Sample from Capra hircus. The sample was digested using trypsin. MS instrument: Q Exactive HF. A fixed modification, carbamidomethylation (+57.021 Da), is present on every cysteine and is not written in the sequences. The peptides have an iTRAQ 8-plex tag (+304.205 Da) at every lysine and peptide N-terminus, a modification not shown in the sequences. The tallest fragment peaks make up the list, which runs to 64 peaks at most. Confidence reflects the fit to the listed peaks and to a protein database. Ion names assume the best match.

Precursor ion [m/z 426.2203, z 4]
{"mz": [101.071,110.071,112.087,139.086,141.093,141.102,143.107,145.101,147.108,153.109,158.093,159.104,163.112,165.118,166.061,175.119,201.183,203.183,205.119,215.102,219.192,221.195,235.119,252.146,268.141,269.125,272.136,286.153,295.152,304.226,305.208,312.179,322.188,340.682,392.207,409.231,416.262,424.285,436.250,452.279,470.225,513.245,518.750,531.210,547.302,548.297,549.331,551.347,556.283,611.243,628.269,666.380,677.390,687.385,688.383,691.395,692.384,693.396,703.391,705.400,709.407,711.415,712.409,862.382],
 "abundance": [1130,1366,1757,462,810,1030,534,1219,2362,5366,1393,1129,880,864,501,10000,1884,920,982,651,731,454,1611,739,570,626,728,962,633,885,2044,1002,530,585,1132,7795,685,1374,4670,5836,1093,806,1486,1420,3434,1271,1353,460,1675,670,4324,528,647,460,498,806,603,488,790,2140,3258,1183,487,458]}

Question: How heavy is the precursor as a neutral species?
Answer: 1700.852 Da, i.e. (m/z − 1.00728) × 4.

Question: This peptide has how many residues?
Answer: Residues: 12.

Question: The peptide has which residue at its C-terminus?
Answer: It is arginine (R).

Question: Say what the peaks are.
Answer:
| m/z | ion |
|---|---|
| 175.119 | y1 +R |
| 312.179 | y2 +H |
| 409.231 | y3 +P |
| 205.119 | y3(2+) |
| 340.682 | y5(2+) +RD |
| 470.225 | y8(2+) +GSD |
| 518.750 | y9(2+) +P |
| 452.279 | b1 +F |
| 551.347 | b2 +V |
| 666.380 | b3 +D |
| 158.093 | y1-17 |
| 295.152 | y2-17 |
| 392.207 | y3-17 |
| 424.285 | a1 |
| 513.245 | internal PGSDR |
| 628.269 | internal PGSDRD |
| 110.071 | Imm-H |
| 112.087 | Imm-R-17 |

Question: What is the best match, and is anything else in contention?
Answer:
#1 FVDPGSDRDPHR (0.99)

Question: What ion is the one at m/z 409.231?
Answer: Peak at m/z 409.231, assigned y3: the last 3 residues (PHR), charge 1+.

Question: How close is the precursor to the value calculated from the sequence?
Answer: Calculation gives m/z 426.2207, hence an error of -1.0 ppm.

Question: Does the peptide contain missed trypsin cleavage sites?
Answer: The chain stayed uncut after R8, which makes 1.